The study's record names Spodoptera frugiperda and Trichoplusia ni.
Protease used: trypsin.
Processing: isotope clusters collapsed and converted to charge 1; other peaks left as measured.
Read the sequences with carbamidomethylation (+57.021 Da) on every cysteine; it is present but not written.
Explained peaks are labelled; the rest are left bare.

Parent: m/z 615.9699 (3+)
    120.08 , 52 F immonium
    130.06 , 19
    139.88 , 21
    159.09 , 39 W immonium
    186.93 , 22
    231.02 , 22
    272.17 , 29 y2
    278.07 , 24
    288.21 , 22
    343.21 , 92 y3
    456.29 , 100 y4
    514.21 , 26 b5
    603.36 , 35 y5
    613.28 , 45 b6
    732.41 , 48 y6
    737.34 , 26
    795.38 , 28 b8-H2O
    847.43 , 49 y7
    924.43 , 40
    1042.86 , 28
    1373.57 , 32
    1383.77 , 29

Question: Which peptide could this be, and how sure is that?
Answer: ASHAM[Oxidation]VLSWDEFLAPR - 0.99